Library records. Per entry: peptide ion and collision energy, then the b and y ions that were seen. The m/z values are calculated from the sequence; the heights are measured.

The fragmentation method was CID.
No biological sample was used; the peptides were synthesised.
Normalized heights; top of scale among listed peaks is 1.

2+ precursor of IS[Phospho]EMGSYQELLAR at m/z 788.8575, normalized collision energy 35
246.156 = 0.20 [y(2)]
281.090 = 0.03 [b(2)]
359.240 = 0.38 [y(3)]
365.216 = 0.02 [y(6)^2+]
410.132 = 0.09 [b(3)]
446.748 = 0.04 [y(7)^2+]
472.324 = 0.43 [y(4)]
490.264 = 0.03 [y(8)^2+]
541.173 = 0.14 [b(4)]
584.295 = 0.09 [y(10)^2+]
598.194 = 0.05 [b(5)]
601.367 = 0.85 [y(5)]
648.816 = 0.08 [y(11)^2+]
729.425 = 0.49 [y(6)]
732.315 = 0.71 [y(12)^2+]
848.290 = 0.03 [b(7)]
892.489 = 0.47 [y(7)]
976.348 = 0.05 [b(8)]
979.521 = 0.41 [y(8)]
1036.542 = 1.00 [y(9)]
1105.391 = 0.03 [b(9)]
1167.583 = 0.28 [y(10)]
1218.475 = 0.05 [b(10)]
1296.625 = 0.07 [y(11)]
1331.559 = 0.06 [b(11)]
1402.596 = 0.05 [b(12)]

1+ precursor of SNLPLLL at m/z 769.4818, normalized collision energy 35
245.186 = 0.02 [y(2)]
315.166 = 0.01 [b(3)]
412.219 = 0.01 [b(4)]
455.323 = 0.61 [y(4)]
525.303 = 0.12 [b(5)]
568.407 = 0.09 [y(5)]
638.387 = 1.00 [b(6)]

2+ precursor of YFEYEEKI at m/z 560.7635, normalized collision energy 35
260.197 = 0.06 [y(2)]
311.139 = 0.39 [b(2)]
389.239 = 0.10 [y(3)]
440.182 = 0.15 [b(3)]
479.232 = 0.03 [y(7)^2+]
495.216 = 0.34 [b(7)^2+]
518.282 = 0.08 [y(4)]
603.245 = 0.05 [b(4)]
681.345 = 0.34 [y(5)]
732.288 = 0.08 [b(5)]
810.388 = 1.00 [y(6)]
861.330 = 0.16 [b(6)]
957.456 = 0.09 [y(7)]
989.425 = 0.19 [b(7)]

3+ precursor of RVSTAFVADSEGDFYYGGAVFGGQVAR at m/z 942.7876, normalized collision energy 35
331.685 = 0.02 [b(6)^2+]
343.209 = 0.02 [b(3)]
345.224 = 0.06 [y(3)]
367.701 = 0.01 [y(7)^2+]
381.219 = 0.03 [b(7)^2+]
416.737 = 0.02 [b(8)^2+]
417.235 = 0.03 [y(8)^2+]
444.257 = 0.04 [b(4)]
452.754 = 0.02 [y(9)^2+]
473.283 = 0.09 [y(4)]
474.251 = 0.03 [b(9)^2+]
509.775 = 0.03 [y(11)^2+]
515.294 = 0.07 [b(5)]
517.767 = 0.06 [b(10)^2+]
530.305 = 0.19 [y(5)]
582.288 = 0.03 [b(11)^2+]
587.326 = 0.65 [y(6)]
591.307 = 0.12 [y(12)^2+]
610.799 = 0.03 [b(12)^2+]
662.362 = 0.07 [b(6)]
668.312 = 0.03 [b(13)^2+]
672.838 = 0.08 [y(13)^2+]
734.394 = 1.00 [y(7)]
741.847 = 0.12 [b(14)^2+]
746.373 = 0.09 [y(14)^2+]
761.430 = 0.18 [b(7)]
803.886 = 0.09 [y(15)^2+]
823.378 = 0.24 [b(15)^2+]
832.468 = 0.15 [b(8)]
833.463 = 0.39 [y(8)]
896.918 = 0.17 [y(17)^2+]
904.500 = 0.39 [y(9)]
904.910 = 0.23 [b(16)^2+]
933.421 = 0.47 [b(17)^2+]
947.495 = 0.02 [b(9)]
961.521 = 0.22 [y(10)]
997.948 = 0.44 [y(19)^2+]
1018.543 = 0.57 [y(11)]
1033.466 = 0.14 [y(20)^2+]
1034.526 = 0.07 [b(10)]
1046.984 = 0.48 [b(20)^2+]
1120.518 = 0.57 [b(21)^2+]
1149.029 = 0.15 [b(22)^2+]
1156.535 = 0.14 [y(22)^2+]
1163.569 = 0.07 [b(11)]
1177.540 = 0.19 [b(23)^2+]
1181.606 = 0.29 [y(12)]
1192.053 = 0.10 [y(23)^2+]
1220.591 = 0.11 [b(12)]
1241.569 = 0.17 [b(24)^2+]
1242.577 = 0.28 [y(24)^2+]
1286.093 = 0.03 [y(25)^2+]
1291.103 = 0.32 [b(25)^2+]
1326.622 = 0.45 [b(26)^2+]
1335.618 = 0.06 [b(13)]
1344.670 = 0.09 [y(13)]
1482.686 = 0.06 [b(14)]
1491.738 = 0.05 [y(14)]
1606.765 = 0.02 [y(15)]
1645.749 = 0.07 [b(15)]
1808.813 = 0.02 [b(16)]

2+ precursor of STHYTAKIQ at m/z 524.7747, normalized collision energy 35
260.160 = 0.05 [y(2)]
326.146 = 0.10 [b(3)]
388.255 = 0.03 [y(3)]
430.735 = 1.00 [y(7)^2+]
451.740 = 0.06 [b(8)^2+]
459.293 = 0.10 [y(4)]
481.259 = 0.06 [y(8)^2+]
489.209 = 0.15 [b(4)]
560.340 = 0.25 [y(5)]
590.257 = 0.04 [b(5)]
661.294 = 0.04 [b(6)]
723.404 = 0.33 [y(6)]
789.389 = 0.07 [b(7)]
860.462 = 0.02 [y(7)]
902.473 = 0.11 [b(8)]

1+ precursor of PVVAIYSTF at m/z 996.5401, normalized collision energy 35
296.197 = 0.04 [b(3)]
367.234 = 0.28 [b(4)]
480.318 = 0.52 [b(5)]
517.229 = 0.02 [y(4)]
630.313 = 0.08 [y(5)]
643.381 = 1.00 [b(6)]
701.350 = 0.09 [y(6)]
730.413 = 0.48 [b(7)]
800.419 = 0.08 [y(7)]
831.461 = 0.35 [b(8)]

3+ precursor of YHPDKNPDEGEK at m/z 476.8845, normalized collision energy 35
301.130 = 0.63 [b(2)]
333.177 = 0.01 [y(3)]
337.653 = 0.05 [y(6)^2+]
378.177 = 0.02 [b(6)^2+]
394.675 = 0.02 [y(7)^2+]
458.722 = 0.06 [y(8)^2+]
462.219 = 0.05 [y(4)]
564.762 = 1.00 [y(10)^2+]
633.291 = 0.02 [y(11)^2+]
641.304 = 0.06 [b(5)]
674.299 = 0.07 [y(6)]
788.342 = 0.02 [y(7)]

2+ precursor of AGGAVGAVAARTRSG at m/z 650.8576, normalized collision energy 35
186.087 = 0.06 [b(3)]
257.124 = 0.51 [b(4)]
319.172 = 0.09 [y(3)]
356.193 = 0.26 [b(5)]
359.701 = 0.03 [y(7)^2+]
409.236 = 0.09 [y(8)^2+]
413.214 = 0.14 [b(6)]
420.220 = 0.37 [y(4)]
441.251 = 0.09 [b(11)^2+]
444.754 = 0.11 [y(9)^2+]
473.265 = 0.26 [y(10)^2+]
484.251 = 0.37 [b(7)]
522.799 = 0.37 [y(11)^2+]
558.318 = 0.23 [y(12)^2+]
569.826 = 1.00 [b(13)^2+]
576.321 = 0.23 [y(5)]
583.320 = 0.23 [b(8)]
586.828 = 0.26 [y(13)^2+]
613.342 = 0.49 [b(14)^2+]
615.339 = 0.20 [y(14)^2+]
654.357 = 0.03 [b(9)]
718.395 = 0.14 [y(7)]
725.394 = 0.06 [b(10)]
817.464 = 0.14 [y(8)]
881.495 = 0.34 [b(11)]
888.501 = 0.09 [y(9)]
945.522 = 0.34 [y(10)]
982.543 = 0.09 [b(12)]
1044.591 = 0.06 [y(11)]

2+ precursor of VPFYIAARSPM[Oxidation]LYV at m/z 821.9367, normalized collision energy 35
281.150 = 0.03 [y(2)]
344.197 = 0.01 [b(3)]
507.260 = 0.05 [b(4)]
541.269 = 0.01 [y(4)]
620.344 = 0.07 [b(5)]
625.324 = 0.16 [b(11)^2+]
638.322 = 0.14 [y(5)]
650.342 = 0.01 [y(11)^2+]
681.866 = 0.49 [b(12)^2+]
691.381 = 0.09 [b(6)]
723.876 = 0.02 [y(12)^2+]
725.354 = 0.15 [y(6)]
762.419 = 0.24 [b(7)]
763.397 = 1.00 [b(13)^2+]
772.403 = 0.15 [y(13)^2+]
881.455 = 0.11 [y(7)]
918.520 = 0.27 [b(8)]
952.492 = 0.13 [y(8)]
1005.552 = 0.22 [b(9)]
1023.529 = 0.22 [y(9)]
1136.613 = 0.10 [y(10)]
1249.640 = 0.04 [b(11)]
1299.677 = 0.05 [y(11)]
1362.724 = 0.08 [b(12)]
1446.745 = 0.03 [y(12)]

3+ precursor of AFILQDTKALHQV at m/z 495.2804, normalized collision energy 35
192.106 = 0.02 [y(3)^2+]
219.113 = 0.20 [b(2)]
332.197 = 0.08 [b(3)]
383.204 = 0.02 [y(3)]
398.737 = 0.06 [y(7)^2+]
445.281 = 0.05 [b(4)]
456.251 = 0.06 [y(8)^2+]
459.258 = 0.02 [b(8)^2+]
520.280 = 0.14 [y(9)^2+]
567.325 = 0.03 [y(5)]
576.822 = 0.57 [y(10)^2+]
619.848 = 0.21 [b(11)^2+]
633.364 = 1.00 [y(11)^2+]
683.878 = 0.03 [b(12)^2+]
688.366 = 0.02 [b(6)]
706.898 = 0.06 [y(12)^2+]